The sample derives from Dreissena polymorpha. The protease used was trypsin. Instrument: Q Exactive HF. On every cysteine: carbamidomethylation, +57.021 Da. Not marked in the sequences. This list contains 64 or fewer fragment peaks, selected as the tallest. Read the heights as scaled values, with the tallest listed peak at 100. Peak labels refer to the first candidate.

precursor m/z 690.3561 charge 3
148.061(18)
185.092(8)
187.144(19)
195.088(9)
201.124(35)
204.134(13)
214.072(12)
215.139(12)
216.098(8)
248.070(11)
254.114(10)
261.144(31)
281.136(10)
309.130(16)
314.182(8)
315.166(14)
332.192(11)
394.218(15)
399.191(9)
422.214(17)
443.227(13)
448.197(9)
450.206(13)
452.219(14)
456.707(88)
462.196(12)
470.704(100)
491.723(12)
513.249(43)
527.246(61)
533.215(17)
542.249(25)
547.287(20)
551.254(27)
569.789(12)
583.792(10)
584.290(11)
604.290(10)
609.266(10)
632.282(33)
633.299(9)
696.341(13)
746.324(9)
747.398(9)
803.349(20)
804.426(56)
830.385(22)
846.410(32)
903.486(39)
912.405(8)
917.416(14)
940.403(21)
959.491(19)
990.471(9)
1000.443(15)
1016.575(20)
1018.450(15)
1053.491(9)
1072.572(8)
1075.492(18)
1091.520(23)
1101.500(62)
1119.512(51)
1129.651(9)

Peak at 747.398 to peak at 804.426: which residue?
Observed difference: 57.028. Matching residue: glycine (G). Residue mass: 57.021.

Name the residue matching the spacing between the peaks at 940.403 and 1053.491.
A residue mass of 113.084, that of leucine or isoleucine (L/I), matches the observed gap of 113.088.

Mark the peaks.
y2 +GK 204.134 | y3 +Q 332.192 | y5 +SQ 547.287 | y7 +SL 747.398 | y8 +G 804.426 | y9 +V 903.486 | y10 +L 1016.575 | y11 +L 1129.651 | b5 609.266 | b6 +H 746.324 | b7 +G 803.349 | b8 +H 940.403 | b8++ 470.704 | b9 +L 1053.491 | b9++ 527.246 | b10++ +L 583.792 | y3-H2O 314.182 | y4-NH3 443.227 | b8-NH3++ 462.196 | b13-H2O++ 696.341 | a2 201.124 | a3 315.166 | a8 912.405 | b10++ isotope 584.290

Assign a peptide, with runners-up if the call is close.
1. DLNHEHGHLLVGSLSQQGK [almost certain, 99%]

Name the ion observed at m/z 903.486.
The m/z 903.486 peak is y9, meaning the last 9 residues (VGSLSQQGK), charge 1+.